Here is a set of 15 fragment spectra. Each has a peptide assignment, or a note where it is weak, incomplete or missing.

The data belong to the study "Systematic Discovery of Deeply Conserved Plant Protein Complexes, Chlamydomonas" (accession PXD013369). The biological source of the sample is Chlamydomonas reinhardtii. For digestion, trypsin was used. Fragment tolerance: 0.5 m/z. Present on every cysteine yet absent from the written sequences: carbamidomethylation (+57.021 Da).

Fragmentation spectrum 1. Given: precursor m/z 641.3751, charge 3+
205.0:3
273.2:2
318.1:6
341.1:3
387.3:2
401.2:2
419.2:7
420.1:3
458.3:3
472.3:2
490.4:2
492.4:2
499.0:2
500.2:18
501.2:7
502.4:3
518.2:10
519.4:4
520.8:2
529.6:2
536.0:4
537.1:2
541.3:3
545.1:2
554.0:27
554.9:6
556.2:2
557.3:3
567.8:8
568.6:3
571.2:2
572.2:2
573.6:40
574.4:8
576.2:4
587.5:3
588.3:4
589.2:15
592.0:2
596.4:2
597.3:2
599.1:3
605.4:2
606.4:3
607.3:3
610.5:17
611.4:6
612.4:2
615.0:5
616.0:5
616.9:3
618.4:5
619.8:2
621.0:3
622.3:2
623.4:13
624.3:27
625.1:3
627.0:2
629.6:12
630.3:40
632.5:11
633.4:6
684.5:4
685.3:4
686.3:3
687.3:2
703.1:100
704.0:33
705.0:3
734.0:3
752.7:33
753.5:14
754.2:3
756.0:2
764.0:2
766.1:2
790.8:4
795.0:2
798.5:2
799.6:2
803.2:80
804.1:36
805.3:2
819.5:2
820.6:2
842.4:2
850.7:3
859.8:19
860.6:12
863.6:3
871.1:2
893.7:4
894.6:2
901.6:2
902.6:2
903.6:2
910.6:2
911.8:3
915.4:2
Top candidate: GFITVNALPGADAPKPIIK
Confidence: 90%
Peak labels: 554.0 = y(11)++, 610.5 = y(12)++, 703.1 = y(14)++, 752.7 = y(15)++, 803.2 = y(16)++, 859.8 = y(17)++, 573.6 = y(17)+++, 205.0 = b(2), 318.1 = b(3), 419.2 = b(4), 518.2 = b(5), 500.2 = b(5)-H2O, 501.2 = b(5)-H2O isotope, 519.4 = b(5) isotope

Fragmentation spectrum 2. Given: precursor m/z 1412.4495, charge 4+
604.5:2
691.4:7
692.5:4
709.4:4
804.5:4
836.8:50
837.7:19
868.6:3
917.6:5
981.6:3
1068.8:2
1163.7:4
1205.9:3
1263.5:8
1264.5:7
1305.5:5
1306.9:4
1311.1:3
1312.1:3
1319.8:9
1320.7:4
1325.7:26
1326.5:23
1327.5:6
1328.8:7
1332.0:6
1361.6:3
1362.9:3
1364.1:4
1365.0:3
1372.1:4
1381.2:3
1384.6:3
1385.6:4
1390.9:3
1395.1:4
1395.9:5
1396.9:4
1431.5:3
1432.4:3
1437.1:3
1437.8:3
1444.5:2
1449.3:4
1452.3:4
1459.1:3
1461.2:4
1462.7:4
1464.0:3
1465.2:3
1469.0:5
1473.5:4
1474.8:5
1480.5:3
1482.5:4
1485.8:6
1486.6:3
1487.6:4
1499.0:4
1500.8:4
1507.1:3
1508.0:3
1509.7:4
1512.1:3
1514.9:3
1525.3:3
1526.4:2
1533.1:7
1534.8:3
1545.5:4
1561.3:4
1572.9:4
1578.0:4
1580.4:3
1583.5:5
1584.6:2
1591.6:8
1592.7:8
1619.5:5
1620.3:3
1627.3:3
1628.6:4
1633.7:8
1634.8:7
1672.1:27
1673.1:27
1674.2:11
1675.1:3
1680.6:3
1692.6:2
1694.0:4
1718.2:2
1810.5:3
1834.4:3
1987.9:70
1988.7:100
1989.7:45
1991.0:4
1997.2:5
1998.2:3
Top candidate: no confident match

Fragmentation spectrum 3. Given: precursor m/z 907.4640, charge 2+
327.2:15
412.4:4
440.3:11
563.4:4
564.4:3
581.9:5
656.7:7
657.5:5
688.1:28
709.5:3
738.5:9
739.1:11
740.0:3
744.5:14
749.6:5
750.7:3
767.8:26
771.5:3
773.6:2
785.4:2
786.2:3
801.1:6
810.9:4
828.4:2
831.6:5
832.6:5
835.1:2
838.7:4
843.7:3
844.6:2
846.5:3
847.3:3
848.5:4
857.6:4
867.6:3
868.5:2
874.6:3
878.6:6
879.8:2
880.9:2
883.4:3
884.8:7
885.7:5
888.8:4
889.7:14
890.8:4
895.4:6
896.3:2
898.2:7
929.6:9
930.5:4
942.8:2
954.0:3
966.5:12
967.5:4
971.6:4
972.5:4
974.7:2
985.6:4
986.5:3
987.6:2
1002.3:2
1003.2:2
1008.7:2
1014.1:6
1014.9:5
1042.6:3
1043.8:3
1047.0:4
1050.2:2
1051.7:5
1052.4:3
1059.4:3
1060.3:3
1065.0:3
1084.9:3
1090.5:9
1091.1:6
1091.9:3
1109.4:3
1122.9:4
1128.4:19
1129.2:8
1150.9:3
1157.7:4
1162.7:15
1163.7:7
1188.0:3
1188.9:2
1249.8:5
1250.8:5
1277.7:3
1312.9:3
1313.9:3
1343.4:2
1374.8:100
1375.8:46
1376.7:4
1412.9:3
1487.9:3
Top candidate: VNLLPDPVGAEMCGTLK
Confidence: 95%
Peak labels: 709.5 = y(6), 966.5 = y(9), 1162.7 = y(11), 1277.7 = y(12), 1374.8 = y(13), 688.1 = y(13)++, 1487.9 = y(14), 744.5 = y(14)++, 327.2 = b(3), 440.3 = b(4), 749.6 = b(7), 848.5 = b(8), 831.6 = b(8)-NH3, 412.4 = a(4), 750.7 = b(7) isotope, 967.5 = y(9) isotope, 1163.7 = y(11) isotope, 1375.8 = y(13) isotope

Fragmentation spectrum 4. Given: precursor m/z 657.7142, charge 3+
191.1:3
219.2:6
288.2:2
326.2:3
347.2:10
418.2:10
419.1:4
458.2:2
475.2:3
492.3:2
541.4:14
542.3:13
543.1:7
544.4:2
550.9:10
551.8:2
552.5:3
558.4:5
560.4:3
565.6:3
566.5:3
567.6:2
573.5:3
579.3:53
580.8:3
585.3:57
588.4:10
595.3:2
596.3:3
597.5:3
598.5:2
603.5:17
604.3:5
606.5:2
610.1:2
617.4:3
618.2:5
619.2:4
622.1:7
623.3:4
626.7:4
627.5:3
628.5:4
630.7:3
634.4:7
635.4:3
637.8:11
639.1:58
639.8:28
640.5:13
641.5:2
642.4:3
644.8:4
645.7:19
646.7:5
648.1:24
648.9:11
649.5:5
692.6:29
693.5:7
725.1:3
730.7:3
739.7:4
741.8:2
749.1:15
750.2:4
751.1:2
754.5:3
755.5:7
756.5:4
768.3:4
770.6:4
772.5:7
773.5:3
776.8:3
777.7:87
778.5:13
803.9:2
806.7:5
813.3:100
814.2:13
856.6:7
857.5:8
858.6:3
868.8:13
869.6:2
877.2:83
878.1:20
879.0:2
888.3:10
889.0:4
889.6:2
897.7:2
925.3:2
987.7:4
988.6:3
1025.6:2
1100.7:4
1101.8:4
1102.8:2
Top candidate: AFQAGLSTLAAGLLGKPLDK
Confidence: 98%
Peak labels: 692.6 = y(14)++, 749.1 = y(15)++, 777.7 = y(16)++, 813.3 = y(17)++, 877.2 = y(18)++, 585.3 = y(18)+++, 219.2 = b(2), 347.2 = b(3), 418.2 = b(4), 475.2 = b(5), 588.4 = b(6), 191.1 = a(2), 648.9 = y(13)++ or b(14)-H2O++

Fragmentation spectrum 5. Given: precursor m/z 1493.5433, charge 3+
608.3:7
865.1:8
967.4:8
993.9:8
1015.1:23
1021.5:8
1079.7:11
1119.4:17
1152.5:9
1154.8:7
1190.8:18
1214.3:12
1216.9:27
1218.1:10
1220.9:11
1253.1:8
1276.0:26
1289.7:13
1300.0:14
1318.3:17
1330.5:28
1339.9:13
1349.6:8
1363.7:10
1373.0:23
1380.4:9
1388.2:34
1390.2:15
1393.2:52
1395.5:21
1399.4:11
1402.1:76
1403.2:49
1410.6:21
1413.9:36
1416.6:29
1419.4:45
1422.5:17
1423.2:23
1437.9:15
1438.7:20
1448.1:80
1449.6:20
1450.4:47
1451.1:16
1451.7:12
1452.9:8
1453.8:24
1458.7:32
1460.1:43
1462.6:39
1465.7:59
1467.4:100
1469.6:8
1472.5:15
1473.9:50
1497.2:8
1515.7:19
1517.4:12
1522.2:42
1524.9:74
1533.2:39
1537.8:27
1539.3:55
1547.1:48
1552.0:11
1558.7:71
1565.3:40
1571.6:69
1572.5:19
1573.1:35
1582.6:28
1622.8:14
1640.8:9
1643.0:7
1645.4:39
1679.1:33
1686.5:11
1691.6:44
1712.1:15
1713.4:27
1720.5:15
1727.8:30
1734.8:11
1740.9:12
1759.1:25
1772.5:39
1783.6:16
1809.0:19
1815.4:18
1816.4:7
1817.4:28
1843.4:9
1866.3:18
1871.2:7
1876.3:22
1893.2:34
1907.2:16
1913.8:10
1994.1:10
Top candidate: not identified

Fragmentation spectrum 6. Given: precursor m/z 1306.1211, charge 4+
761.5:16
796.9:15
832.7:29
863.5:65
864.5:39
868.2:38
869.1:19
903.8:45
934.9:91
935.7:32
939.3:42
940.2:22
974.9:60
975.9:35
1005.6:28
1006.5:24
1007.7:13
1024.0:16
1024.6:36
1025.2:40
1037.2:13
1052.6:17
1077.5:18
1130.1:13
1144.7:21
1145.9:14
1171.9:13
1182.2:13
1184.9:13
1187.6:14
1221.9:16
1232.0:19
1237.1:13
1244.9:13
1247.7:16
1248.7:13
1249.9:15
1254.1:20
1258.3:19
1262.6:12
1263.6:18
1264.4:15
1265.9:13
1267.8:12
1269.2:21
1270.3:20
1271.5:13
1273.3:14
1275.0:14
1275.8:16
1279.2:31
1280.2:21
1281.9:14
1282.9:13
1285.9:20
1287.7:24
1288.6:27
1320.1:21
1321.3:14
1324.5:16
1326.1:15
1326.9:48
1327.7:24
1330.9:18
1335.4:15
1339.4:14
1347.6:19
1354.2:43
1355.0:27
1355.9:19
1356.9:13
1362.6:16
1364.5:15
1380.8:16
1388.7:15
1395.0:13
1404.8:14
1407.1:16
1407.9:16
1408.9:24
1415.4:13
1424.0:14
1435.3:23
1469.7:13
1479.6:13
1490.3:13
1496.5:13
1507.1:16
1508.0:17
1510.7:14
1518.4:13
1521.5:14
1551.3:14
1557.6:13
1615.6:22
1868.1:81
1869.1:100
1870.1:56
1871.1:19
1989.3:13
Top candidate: no reliable match

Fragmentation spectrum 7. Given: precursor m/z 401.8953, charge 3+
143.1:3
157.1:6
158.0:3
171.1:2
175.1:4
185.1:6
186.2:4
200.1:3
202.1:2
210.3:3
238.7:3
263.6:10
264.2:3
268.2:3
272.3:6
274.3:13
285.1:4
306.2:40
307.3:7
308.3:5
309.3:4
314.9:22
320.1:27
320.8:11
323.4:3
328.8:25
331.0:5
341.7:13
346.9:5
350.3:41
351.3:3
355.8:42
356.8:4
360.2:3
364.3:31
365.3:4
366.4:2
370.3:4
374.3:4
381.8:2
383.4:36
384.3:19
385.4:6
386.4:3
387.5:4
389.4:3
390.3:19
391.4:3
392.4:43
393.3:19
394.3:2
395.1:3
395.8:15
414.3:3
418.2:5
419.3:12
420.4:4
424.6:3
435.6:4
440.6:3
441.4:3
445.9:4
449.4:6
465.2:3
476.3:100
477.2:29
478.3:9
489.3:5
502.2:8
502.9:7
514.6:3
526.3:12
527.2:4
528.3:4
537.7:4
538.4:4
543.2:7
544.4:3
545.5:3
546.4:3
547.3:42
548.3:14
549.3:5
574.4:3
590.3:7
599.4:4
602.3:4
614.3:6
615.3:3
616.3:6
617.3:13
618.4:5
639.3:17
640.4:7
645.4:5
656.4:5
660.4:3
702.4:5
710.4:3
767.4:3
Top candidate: none found

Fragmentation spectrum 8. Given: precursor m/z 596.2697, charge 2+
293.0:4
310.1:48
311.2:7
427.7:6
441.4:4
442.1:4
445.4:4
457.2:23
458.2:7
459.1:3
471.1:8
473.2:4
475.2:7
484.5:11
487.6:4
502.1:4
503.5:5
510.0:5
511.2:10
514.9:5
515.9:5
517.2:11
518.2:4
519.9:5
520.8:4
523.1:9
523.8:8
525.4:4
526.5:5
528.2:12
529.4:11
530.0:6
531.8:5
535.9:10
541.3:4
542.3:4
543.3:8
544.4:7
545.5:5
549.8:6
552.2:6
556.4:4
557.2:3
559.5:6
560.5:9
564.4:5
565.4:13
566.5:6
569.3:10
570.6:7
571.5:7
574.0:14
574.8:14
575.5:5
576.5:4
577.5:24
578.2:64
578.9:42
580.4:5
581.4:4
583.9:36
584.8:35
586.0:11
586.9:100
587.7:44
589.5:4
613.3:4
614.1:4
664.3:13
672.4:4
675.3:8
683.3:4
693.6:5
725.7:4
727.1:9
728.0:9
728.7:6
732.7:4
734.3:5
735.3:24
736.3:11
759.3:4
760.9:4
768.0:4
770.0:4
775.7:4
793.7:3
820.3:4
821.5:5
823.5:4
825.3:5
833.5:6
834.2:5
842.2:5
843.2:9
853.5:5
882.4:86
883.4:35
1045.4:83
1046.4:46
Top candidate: KGDSEFAFYQ
Confidence: 35%
Next best: another sequence or form (confidence 65%)
Peak labels: 310.1 = y(2), 457.2 = y(3), 528.2 = y(4), 675.3 = y(5), 517.2 = b(5), 664.3 = b(6), 735.3 = b(7), 882.4 = b(8), 1045.4 = b(9), 293.0 = y(2)-NH3, 511.2 = y(4)-NH3, 586.9 = prec-H2O++, 458.2 = y(3) isotope, 518.2 = b(5) isotope, 736.3 = b(7) isotope, 883.4 = b(8) isotope, 1046.4 = b(9) isotope

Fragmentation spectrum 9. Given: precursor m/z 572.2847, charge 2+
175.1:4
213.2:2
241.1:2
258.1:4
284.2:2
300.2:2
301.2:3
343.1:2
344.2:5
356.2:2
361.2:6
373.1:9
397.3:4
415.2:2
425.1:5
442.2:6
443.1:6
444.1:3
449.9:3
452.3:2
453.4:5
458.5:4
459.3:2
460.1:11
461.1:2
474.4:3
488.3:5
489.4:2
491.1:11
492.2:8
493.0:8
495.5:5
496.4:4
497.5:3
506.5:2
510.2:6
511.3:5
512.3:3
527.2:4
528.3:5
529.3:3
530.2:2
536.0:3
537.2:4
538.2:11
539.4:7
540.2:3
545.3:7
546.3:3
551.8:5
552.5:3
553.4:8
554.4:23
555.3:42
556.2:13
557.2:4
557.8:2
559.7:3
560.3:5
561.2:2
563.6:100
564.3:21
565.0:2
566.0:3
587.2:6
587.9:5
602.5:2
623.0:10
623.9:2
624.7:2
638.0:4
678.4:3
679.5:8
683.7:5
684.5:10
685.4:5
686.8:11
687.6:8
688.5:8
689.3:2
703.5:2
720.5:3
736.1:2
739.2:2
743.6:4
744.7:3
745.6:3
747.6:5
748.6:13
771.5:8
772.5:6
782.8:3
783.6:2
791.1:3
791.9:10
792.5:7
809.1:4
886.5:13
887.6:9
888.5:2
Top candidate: CPDSIPLWR
Confidence: 95%
Peak labels: 175.1 = y(1), 361.2 = y(2), 474.4 = y(3), 684.5 = y(5), 771.5 = y(6), 886.5 = y(7), 258.1 = b(2), 373.1 = b(3), 460.1 = b(4), 344.2 = y(2)-NH3, 554.4 = y(4)-NH3, 442.2 = b(4)-H2O, 555.3 = b(5)-H2O, 563.6 = prec-H2O++, 461.1 = b(4) isotope, 556.2 = b(5)-H2O isotope, 685.4 = y(5) isotope, 887.6 = y(7) isotope

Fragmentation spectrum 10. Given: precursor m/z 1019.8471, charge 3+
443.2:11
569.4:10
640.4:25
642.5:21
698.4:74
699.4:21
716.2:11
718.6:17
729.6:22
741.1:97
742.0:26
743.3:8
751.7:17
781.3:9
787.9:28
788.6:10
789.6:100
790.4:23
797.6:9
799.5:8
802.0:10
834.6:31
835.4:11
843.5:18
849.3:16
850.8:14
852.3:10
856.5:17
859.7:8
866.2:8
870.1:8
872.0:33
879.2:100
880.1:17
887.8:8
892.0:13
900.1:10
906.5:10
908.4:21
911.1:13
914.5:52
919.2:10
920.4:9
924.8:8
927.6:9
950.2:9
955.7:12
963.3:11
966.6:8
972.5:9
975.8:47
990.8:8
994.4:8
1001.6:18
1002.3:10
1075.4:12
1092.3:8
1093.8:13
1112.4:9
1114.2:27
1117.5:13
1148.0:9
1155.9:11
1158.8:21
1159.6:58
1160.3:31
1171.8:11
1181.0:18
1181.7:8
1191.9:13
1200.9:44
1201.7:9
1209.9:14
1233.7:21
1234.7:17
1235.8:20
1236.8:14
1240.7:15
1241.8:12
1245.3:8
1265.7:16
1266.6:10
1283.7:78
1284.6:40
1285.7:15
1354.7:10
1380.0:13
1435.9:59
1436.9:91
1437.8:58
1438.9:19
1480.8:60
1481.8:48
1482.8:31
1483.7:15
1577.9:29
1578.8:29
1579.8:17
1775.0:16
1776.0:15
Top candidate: EAVPTAAPAAAPVAAAAATTAPGDSAGTPGPAGSGR
Confidence: 90%
Peak labels: 698.4 = y(8), 799.5 = y(9), 856.5 = y(10), 927.6 = y(11), 1283.7 = y(15), 642.5 = y(15)++, 1354.7 = y(16), 1209.9 = y(29)++, 1245.3 = y(30)++, 1380.0 = y(33)++, 569.4 = b(6), 640.4 = b(7), 751.7 = b(18)++, 802.0 = b(19)++, 1775.0 = b(21), 1181.0 = b(28)++, 1265.7 = y(15)-H2O, 1171.8 = b(28)-H2O++, 879.2 = b(21)-H2O++ or b(10), 699.4 = y(8) isotope, 1266.6 = y(15)-H2O isotope, 1284.6 = y(15) isotope, 1776.0 = b(21) isotope

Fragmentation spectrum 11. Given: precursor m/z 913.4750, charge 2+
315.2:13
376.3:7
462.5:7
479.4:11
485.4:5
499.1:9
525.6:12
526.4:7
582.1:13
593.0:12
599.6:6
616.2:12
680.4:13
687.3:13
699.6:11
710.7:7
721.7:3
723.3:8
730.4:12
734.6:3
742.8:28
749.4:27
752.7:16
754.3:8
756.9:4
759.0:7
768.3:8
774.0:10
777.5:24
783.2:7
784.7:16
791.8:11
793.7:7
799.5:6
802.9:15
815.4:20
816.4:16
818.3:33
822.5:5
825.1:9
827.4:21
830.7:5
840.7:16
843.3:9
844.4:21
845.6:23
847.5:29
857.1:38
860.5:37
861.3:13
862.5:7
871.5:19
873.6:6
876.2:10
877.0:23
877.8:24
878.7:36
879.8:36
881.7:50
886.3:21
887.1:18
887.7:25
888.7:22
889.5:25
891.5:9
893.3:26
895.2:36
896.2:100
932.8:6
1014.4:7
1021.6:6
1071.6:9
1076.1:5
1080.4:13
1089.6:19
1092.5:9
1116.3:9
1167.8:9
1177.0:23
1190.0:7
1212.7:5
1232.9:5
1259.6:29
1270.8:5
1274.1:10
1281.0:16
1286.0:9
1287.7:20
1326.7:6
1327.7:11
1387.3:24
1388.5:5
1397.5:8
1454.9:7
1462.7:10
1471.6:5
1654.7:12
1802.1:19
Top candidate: unidentified

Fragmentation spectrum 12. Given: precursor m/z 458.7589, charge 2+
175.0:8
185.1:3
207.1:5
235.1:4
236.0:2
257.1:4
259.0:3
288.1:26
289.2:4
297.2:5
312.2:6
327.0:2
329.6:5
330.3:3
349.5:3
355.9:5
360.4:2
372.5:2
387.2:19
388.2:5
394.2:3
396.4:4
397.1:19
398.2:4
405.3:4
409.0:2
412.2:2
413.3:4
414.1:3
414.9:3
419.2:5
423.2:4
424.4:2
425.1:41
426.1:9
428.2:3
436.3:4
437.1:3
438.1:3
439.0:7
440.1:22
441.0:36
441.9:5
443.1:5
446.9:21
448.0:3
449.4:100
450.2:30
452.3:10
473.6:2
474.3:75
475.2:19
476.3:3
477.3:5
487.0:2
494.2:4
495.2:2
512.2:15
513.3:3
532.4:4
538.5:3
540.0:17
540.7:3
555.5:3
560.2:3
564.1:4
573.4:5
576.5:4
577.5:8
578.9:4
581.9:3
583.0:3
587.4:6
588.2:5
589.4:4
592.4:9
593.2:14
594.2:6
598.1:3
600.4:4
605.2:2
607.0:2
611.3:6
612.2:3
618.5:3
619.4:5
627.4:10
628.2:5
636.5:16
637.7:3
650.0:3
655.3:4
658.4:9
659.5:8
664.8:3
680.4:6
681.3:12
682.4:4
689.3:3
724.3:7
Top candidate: EEALSVLR
Confidence: 95%
Peak labels: 175.0 = y(1), 288.1 = y(2), 387.2 = y(3), 474.3 = y(4), 587.4 = y(5), 658.4 = y(6), 259.0 = b(2), 443.1 = b(4), 425.1 = b(4)-H2O, 512.2 = b(5)-H2O, 611.3 = b(6)-H2O, 449.4 = prec-H2O++, 388.2 = y(3) isotope, 426.1 = b(4)-H2O isotope, 475.2 = y(4) isotope, 513.3 = b(5)-H2O isotope

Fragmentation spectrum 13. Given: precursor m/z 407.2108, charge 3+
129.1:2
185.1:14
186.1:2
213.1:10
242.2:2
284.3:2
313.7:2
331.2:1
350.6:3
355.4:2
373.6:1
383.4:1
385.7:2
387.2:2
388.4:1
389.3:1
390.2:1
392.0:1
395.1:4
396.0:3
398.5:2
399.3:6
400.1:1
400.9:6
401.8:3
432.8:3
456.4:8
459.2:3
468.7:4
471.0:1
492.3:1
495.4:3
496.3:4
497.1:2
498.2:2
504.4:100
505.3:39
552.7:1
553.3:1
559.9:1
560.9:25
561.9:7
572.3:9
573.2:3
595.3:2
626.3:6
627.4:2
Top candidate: no peptide assigned

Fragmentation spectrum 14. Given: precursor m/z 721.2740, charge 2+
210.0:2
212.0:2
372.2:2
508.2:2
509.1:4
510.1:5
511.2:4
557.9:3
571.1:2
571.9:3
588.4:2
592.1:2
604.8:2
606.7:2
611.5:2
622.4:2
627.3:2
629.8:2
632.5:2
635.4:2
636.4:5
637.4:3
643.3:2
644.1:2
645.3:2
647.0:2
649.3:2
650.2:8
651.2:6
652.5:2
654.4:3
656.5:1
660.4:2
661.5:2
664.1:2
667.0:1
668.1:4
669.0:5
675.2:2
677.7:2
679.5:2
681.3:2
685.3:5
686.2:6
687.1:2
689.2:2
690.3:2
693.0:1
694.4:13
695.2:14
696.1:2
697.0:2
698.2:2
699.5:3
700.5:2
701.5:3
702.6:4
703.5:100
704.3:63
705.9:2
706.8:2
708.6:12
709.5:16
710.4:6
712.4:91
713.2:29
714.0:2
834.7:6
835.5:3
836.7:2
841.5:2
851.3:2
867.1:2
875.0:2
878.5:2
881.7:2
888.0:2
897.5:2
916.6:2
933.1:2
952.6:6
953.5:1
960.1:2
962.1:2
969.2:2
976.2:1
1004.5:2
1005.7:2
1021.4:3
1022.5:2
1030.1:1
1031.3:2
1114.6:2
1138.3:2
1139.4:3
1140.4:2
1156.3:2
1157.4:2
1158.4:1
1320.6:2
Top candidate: REECGCCWER
Confidence: 70%
Next best: another sequence or form (confidence 30%)
Peak labels: 650.2 = y(4), 1156.3 = y(8), 1139.4 = y(8)-NH3, 712.4 = prec-H2O++, 1140.4 = y(8)-NH3 isotope, 1157.4 = y(8) isotope

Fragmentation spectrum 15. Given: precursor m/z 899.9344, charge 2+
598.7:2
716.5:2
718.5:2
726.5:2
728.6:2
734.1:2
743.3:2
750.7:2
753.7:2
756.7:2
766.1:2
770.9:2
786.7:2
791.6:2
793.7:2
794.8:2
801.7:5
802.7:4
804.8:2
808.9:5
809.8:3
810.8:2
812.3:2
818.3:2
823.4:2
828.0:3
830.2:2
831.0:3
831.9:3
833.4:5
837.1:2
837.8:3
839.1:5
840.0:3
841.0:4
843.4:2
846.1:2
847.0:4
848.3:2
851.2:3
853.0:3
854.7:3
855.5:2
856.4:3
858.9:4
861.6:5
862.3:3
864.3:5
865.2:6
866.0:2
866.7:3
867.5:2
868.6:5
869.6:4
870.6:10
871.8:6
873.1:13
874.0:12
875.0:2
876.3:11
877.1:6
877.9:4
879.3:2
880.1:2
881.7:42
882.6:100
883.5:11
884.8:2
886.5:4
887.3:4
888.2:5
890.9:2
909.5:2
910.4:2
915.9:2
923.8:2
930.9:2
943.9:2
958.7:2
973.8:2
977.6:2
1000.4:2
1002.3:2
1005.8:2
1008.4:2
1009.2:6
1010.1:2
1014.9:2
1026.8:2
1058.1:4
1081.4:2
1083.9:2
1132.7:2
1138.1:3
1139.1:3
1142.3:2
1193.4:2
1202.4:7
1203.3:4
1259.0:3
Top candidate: no reliable match